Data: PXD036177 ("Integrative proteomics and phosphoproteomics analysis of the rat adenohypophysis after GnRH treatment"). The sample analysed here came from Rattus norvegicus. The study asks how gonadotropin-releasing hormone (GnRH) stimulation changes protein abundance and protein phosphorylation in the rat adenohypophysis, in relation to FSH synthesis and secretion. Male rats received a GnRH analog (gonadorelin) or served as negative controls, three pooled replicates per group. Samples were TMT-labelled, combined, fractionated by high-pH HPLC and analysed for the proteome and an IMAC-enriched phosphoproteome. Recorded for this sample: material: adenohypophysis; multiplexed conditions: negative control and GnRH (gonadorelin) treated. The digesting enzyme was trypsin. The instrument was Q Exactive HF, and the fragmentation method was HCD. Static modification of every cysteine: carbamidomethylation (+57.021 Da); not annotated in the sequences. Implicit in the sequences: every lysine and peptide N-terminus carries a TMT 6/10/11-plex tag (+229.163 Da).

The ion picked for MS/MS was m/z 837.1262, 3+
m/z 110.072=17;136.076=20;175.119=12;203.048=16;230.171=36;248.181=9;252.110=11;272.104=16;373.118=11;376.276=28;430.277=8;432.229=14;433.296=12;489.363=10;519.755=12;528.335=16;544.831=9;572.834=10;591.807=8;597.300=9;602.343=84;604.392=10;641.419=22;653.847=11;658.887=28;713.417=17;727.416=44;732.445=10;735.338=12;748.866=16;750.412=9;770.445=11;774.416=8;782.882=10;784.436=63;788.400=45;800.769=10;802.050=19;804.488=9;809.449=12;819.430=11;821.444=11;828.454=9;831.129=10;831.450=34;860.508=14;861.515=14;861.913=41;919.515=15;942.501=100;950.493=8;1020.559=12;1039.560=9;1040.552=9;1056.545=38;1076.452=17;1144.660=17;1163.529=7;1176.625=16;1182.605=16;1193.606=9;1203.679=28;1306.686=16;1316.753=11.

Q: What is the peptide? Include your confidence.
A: SDKWIDIHNPATNEVVGR
Confidence in the match: confident

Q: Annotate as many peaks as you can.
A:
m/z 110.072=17 immonium H;136.076=20 ?;175.119=12 y1;203.048=16 ?;230.171=36 whole tag;248.181=9 ?;252.110=11 internal HN;272.104=16 ?;373.118=11 ?;376.276=28 ?;430.277=8 y4;432.229=14 b2;433.296=12 ?;489.363=10 ?;519.755=12 ?;528.335=16 ?;544.831=9 b5²⁺;572.834=10 ?;591.807=8 ?;597.300=9 y11²⁺;602.343=84 b6²⁺;604.392=10 ?;641.419=22 ?;653.847=11 y12²⁺;658.887=28 b7²⁺;713.417=17 ?;727.416=44 b8²⁺;732.445=10 ?;735.338=12 ?;748.866=16 ?;750.412=9 ?;770.445=11 ?;774.416=8 y7;782.882=10 ?;784.436=63 b9²⁺;788.400=45 ?;800.769=10 ?;802.050=19 ?;804.488=9 ?;809.449=12 ?;819.430=11 ?;821.444=11 ?;828.454=9 ?;831.129=10 parent-H2O³⁺;831.450=34 parent-NH3³⁺;860.508=14 ?;861.515=14 ?;861.913=41 ?;919.515=15 ?;942.501=100 y9;950.493=8 ?;1020.559=12 ?;1039.560=9 ?;1040.552=9 b14²⁺;1056.545=38 y10;1076.452=17 ?;1144.660=17 ?;1163.529=7 ?;1176.625=16 ?;1182.605=16 ?;1193.606=9 y11;1203.679=28 b6;1306.686=16 y12;1316.753=11 b7.

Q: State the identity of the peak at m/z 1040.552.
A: You are looking at b14²⁺ at m/z 1040.552, which corresponds to the first 14 residues (SDKWIDIHNPATNE), charge 2+.

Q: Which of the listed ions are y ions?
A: y1, y4, y7, y9, y10, y11 and y12.